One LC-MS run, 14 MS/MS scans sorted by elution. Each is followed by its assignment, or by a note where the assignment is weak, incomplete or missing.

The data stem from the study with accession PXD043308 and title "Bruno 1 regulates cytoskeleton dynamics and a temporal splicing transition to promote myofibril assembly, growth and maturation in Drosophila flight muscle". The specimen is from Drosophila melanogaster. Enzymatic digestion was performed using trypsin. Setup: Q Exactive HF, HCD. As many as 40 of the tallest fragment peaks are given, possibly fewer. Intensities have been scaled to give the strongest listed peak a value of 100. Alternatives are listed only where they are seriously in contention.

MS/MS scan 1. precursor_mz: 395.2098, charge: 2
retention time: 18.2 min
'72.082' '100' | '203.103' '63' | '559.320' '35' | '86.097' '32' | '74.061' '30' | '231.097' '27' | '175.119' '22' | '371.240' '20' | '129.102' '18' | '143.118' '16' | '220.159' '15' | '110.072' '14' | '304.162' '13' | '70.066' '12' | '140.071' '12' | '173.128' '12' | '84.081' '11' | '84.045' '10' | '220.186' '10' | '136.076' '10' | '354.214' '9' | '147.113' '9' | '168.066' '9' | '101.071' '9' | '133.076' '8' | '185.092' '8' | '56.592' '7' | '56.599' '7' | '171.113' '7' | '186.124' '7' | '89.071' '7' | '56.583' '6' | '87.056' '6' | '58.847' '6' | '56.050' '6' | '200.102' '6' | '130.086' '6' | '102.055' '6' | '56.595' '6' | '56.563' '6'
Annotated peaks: imm(P) at 70.066, imm(V) at 72.082, a1 at 74.061, imm(E-H2O) at 84.045, imm(E) at 102.055, y1 at 175.119, a2 at 203.103, b2 at 231.097, y3-NH3 at 354.214, y3 at 371.240, y5 at 559.320
Rank 1: TESTPVR
Reliability: 85%
Other possibilities: anything else (15%)
Calculated monoisotopic mass: 788.4028 Da
Measured neutral mass: 788.405 Da

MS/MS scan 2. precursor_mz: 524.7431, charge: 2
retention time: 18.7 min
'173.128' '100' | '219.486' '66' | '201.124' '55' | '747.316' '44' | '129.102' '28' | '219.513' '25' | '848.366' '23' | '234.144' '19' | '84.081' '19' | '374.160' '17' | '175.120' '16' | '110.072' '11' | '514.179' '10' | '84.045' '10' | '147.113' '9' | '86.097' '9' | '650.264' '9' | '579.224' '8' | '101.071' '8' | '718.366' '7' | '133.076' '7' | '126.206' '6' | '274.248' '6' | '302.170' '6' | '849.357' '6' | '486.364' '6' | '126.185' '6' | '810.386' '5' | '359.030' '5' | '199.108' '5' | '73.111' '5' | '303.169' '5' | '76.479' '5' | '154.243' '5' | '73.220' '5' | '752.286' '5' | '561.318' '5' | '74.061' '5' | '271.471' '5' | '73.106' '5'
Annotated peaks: a1 at 74.061, imm(K-NH3) at 84.081, y1-H2O at 129.102, y1 at 147.113, a2 at 173.128, int. TP at 199.108, b2 at 201.124, y2 at 234.144, b3 at 302.170, y7(2+) at 374.160, int. PADDD at 514.179, y5 at 579.224, y6 at 650.264, y7 at 747.316, y8 at 848.366
Rank 1: TVTPADDDSK
Reliability: 99%
Calculated monoisotopic mass: 1047.4720 Da
Measured neutral mass: 1047.472 Da

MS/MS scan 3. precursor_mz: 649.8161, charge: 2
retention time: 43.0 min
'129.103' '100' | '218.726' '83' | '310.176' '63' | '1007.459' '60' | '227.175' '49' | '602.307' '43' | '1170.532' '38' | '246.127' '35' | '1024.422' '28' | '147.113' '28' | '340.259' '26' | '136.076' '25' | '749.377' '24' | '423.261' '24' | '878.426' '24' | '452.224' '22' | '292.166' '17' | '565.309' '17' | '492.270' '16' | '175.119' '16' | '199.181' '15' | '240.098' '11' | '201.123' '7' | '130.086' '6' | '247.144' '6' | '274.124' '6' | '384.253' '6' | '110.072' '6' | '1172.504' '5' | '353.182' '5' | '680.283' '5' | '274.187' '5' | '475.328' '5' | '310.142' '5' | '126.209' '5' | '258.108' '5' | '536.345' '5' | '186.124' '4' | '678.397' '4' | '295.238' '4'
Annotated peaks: imm(Y) at 136.076, y1 at 175.119, b2 at 292.166, y5 at 602.307, y6 at 749.377, y7 at 878.426, y8 at 1007.459, y9 at 1170.532
Rank 1: KYEEFPQAMR
Reliability: 99%
Calculated monoisotopic mass: 1297.6125 Da
Measured neutral mass: 1297.618 Da

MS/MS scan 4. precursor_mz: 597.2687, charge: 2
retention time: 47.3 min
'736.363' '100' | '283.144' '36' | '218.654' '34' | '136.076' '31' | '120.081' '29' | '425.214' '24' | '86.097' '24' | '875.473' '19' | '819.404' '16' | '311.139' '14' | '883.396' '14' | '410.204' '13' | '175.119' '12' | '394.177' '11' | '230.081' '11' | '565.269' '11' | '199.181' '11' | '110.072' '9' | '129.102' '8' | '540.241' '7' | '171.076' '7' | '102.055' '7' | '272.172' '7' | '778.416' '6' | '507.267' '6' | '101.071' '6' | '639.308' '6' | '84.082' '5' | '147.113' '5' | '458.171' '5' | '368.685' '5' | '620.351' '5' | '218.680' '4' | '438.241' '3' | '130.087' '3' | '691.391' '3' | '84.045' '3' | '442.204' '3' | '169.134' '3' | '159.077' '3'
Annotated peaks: imm(F) at 120.081, imm(Y) at 136.076, y1 at 175.119, a2 at 283.144, b2 at 311.139, y6(2+) at 368.685, b3-CH4SO at 394.177, y7-CH4SO(2+) at 410.204, y3 at 425.214, y7(2+) at 442.204, b3 at 458.171, y4 at 540.241, parent-CH4SO(2+) at 565.269, y5 at 639.308, y6 at 736.363, y7-CH4SO at 819.404, y7 at 883.396
Rank 1: FYM(+15.99)PVDYSR
Reliability: 99%
Calculated monoisotopic mass: 1192.5223 Da
Measured neutral mass: 1192.523 Da

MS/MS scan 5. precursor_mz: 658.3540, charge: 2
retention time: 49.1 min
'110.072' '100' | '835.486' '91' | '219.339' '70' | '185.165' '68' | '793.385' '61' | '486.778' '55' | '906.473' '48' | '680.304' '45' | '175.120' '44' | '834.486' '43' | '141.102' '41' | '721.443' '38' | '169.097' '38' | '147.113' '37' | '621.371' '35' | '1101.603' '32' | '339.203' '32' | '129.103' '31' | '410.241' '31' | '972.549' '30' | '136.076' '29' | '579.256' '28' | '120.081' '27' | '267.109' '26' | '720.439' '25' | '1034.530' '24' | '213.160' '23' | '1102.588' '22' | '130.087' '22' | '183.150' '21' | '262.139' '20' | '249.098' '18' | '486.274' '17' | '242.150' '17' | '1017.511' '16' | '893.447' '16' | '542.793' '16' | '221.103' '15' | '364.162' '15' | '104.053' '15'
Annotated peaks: y1-H2O at 129.103, y1-NH3 at 130.087, a2 at 141.102, y1 at 147.113, b2 at 169.097, int. PIQ at 339.203, y3 at 364.162, b4 at 410.241, y6 at 579.256, y7 at 680.304, y8 at 793.385, y9 at 906.473, y10-NH3 at 1017.511, y10 at 1034.530
Rank 1: APIQIITGSAGC(+57.02)K
Reliability: 99%
Calculated monoisotopic mass: 1314.6966 Da
Measured neutral mass: 1314.693 Da

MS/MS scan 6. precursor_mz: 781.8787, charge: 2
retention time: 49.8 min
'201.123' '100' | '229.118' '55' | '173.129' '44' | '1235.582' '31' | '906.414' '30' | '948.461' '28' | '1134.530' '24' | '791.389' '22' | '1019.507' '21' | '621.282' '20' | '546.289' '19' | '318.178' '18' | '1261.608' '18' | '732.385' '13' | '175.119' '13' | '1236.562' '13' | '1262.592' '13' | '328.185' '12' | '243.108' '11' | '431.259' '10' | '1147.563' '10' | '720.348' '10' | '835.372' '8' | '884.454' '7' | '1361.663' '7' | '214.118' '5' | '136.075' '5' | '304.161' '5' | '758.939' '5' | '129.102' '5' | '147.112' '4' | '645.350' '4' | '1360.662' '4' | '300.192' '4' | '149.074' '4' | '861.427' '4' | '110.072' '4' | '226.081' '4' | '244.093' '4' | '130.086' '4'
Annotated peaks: y1-H2O at 129.102, y1-NH3 at 130.086, y1 at 147.112, a2 at 201.123, b2 at 229.118, a3 at 300.192, y3 at 318.178, b3 at 328.185, y4 at 431.259, y5 at 546.289, y6 at 645.350, y7 at 732.385, y8 at 861.427, y9 at 948.461, y11 at 1134.530, y12 at 1235.582
Rank 1: DLVTGESESVDINGK
Reliability: 99%
Calculated monoisotopic mass: 1561.7471 Da
Measured neutral mass: 1561.743 Da

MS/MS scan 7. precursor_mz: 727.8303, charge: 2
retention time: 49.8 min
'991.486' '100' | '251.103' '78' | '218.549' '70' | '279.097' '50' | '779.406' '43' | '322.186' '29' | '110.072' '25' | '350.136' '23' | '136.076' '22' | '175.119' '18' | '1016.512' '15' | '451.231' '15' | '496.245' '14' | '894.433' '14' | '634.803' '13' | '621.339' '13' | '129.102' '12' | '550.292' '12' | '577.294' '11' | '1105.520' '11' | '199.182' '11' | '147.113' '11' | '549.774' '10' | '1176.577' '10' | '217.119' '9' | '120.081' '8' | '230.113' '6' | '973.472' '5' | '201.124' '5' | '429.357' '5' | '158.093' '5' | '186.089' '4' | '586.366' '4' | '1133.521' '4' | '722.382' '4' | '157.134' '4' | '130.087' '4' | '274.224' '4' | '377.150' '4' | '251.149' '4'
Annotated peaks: imm(F) at 120.081, imm(Y) at 136.076, y1-NH3 at 158.093, y1 at 175.119, int. AN at 186.089, int. GTA at 230.113, a2 at 251.103, b2 at 279.097, y2 at 322.186, b3 at 350.136, y3 at 451.231, y9(2+) at 496.245, y4 at 550.292, y5 at 621.339, y6 at 722.382, y7 at 779.406, y8 at 894.433, y9-H2O at 973.472, y9 at 991.486, y10 at 1105.520, y11 at 1176.577
Rank 1: DYANPDGTAVEFR
Reliability: 99%
Calculated monoisotopic mass: 1453.6474 Da
Measured neutral mass: 1453.646 Da

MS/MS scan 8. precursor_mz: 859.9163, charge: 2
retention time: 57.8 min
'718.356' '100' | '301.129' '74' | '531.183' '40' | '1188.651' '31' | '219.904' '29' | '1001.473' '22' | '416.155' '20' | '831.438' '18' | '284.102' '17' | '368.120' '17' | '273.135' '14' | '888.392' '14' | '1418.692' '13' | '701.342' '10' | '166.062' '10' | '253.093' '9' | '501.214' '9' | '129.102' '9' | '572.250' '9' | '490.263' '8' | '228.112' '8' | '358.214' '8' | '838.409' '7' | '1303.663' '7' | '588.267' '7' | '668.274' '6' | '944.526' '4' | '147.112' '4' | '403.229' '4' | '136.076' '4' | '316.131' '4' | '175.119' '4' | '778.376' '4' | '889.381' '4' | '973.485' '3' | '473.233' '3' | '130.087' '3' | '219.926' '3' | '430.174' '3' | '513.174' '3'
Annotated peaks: y1-H2O at 129.102, y1-NH3 at 130.087, imm(Y) at 136.076, y1 at 147.112, int. HD at 253.093, a2 at 273.135, b2 at 301.129, int. PMS at 316.131, int. PFL at 358.214, int. HDD at 368.120, y4 at 403.229, b3 at 416.155, int. PMSN at 430.174, y5-NH3 at 473.233, y5 at 490.263, int. PMSNA at 501.214, b4-H2O at 513.174, b4 at 531.183, int. PMSNAA at 572.250, y7 at 718.356, y14(2+) at 778.376, y8 at 831.438, b7 at 888.392, y9 at 944.526, b8 at 1001.473, y11 at 1188.651, y12 at 1303.663, y13 at 1418.692
Rank 1: YHDDPFLIPMSNAAK
Reliability: 99%
Calculated monoisotopic mass: 1717.8134 Da
Measured neutral mass: 1717.818 Da

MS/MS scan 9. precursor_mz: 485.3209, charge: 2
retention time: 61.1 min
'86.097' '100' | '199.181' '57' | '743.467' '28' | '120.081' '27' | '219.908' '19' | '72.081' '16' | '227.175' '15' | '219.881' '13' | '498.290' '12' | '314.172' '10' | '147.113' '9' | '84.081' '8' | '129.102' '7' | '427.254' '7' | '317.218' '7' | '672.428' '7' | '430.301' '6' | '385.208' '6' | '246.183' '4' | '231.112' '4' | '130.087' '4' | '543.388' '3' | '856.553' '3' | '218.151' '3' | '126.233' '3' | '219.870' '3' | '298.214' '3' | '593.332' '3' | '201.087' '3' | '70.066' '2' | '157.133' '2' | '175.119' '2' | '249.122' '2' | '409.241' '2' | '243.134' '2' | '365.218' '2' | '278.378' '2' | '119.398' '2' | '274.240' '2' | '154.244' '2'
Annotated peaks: imm(V) at 72.081, imm(K-NH3) at 84.081, imm(L/I) at 86.097, y1-H2O at 129.102, y1-NH3 at 130.087, y1 at 147.113, a2 at 199.181, int. AE at 201.087, b2 at 227.175, int. EI at 243.134, y2 at 246.183, b3 at 298.214, int. LAE at 314.172, y3 at 317.218, b4-H2O at 409.241, b4 at 427.254, y4 at 430.301, y5 at 543.388, y6 at 672.428, y7 at 743.467, y8 at 856.553
Rank 1: LLAEILAVK
Reliability: 99%
Calculated monoisotopic mass: 968.6270 Da
Measured neutral mass: 968.627 Da

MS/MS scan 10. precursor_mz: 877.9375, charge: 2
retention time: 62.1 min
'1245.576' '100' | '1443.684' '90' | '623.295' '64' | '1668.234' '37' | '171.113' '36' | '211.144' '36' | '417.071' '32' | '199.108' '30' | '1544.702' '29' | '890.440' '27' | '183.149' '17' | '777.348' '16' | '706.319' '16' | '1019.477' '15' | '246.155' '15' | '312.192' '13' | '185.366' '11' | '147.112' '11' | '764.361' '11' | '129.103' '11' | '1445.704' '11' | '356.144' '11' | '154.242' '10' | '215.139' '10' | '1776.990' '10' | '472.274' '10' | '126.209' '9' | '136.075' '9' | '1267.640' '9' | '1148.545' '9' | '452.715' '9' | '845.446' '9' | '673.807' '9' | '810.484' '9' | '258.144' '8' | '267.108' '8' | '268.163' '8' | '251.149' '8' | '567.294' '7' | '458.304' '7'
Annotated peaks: int. PT-CO at 171.113, a2 at 183.149, int. PT at 199.108, b2 at 211.144, y2 at 246.155, b3 at 312.192, int. PEE at 356.144, y11(2+) at 623.295, y12(2+) at 673.807, y6 at 706.319, y14-NH3(2+) at 764.361, y7 at 777.348, y8 at 890.440, y9 at 1019.477, y10 at 1148.545, y11 at 1245.576, y13 at 1443.684, y14 at 1544.702
Rank 1: LPTPTPEELAAMEEAR
Reliability: 99%
Calculated monoisotopic mass: 1753.8557 Da
Measured neutral mass: 1753.860 Da

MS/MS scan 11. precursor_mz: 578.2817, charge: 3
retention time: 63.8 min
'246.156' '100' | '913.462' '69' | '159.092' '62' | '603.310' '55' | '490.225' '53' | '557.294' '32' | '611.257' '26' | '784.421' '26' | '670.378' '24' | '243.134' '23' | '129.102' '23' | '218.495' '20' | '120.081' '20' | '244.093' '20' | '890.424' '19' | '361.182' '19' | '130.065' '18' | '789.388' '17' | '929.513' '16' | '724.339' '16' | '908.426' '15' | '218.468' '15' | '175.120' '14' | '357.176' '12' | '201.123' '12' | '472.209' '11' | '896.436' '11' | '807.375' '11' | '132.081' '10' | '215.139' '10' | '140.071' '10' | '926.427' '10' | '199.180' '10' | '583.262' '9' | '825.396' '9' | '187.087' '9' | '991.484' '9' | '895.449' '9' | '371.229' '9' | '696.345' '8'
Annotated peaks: imm(F) at 120.081, imm(W) at 159.092, y1 at 175.120, int. LT at 215.139, int. LE at 243.134, y2 at 246.156, y3 at 361.182, y4 at 490.225, y5 at 603.310, b5-H2O at 611.257, b6-H2O at 724.339, y6 at 789.388, b7-H2O at 825.396, y8 at 991.484
Rank 1: ETFNHLTTWLEDAR
Reliability: 99%
Calculated monoisotopic mass: 1731.8216 Da
Measured neutral mass: 1731.823 Da

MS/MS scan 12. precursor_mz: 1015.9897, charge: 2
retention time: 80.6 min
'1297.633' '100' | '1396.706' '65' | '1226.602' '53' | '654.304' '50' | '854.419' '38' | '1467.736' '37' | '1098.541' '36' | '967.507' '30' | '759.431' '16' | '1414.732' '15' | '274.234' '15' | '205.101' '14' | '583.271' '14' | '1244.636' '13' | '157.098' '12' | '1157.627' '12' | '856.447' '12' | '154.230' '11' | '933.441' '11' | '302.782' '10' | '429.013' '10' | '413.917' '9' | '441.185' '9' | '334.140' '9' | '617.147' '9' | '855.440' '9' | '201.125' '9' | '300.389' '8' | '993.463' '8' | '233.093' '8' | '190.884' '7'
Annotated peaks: int. LS at 201.125, a2 at 205.101, b2 at 233.093, b3 at 334.140, y4 at 583.271, y5 at 654.304, y7 at 854.419, b9 at 933.441, y8 at 967.507, y9 at 1098.541, y10 at 1226.602, y11 at 1297.633, y12 at 1396.706, y13 at 1467.736
Rank 1: TMTTEAVAQMLSIAMYNR
Reliability: 99%
Calculated monoisotopic mass: 2029.9635 Da
Measured neutral mass: 2029.965 Da

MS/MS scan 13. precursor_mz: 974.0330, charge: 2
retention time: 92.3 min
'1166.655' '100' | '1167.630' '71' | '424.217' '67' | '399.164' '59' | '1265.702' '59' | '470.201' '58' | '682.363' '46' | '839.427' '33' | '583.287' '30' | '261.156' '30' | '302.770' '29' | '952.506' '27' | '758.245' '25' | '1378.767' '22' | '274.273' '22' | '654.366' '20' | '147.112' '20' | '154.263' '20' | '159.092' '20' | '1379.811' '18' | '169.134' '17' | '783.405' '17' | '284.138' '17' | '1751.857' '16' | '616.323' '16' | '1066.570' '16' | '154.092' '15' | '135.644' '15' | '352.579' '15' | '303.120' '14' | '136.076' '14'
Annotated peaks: imm(Y) at 136.076, y1 at 147.112, imm(W) at 159.092, a2 at 169.134, y3 at 261.156, int. PW at 284.138, int. PWD at 399.164, y4 at 424.217, int. PWDA at 470.201, int. PWDAL at 583.287, b6 at 682.363, y8 at 839.427, y9 at 952.506, y11 at 1166.655, y12 at 1265.702, y13 at 1378.767
Rank 1: VPWDALVTLLSQSIYGGK
Reliability: 90%
Calculated monoisotopic mass: 1946.0513 Da
Measured neutral mass: 1946.051 Da

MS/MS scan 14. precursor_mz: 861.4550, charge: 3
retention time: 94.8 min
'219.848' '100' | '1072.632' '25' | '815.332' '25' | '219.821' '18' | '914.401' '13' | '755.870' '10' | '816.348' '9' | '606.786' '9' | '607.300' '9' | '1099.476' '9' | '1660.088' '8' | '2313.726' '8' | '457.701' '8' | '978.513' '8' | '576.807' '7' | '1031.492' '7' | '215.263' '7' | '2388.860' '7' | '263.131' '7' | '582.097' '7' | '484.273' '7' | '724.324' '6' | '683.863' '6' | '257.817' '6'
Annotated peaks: b9(2+) at 457.701, b12(2+) at 606.786, b15(2+) at 755.870, b8 at 815.332, b9 at 914.401, y10 at 1072.632, b11 at 1099.476
Rank 1: HEEGGYAAVANIANLAEALTDIVIK
Reliability: 60%
Other possibilities: anything else (40%)
Measured neutral mass: 2581.343 Da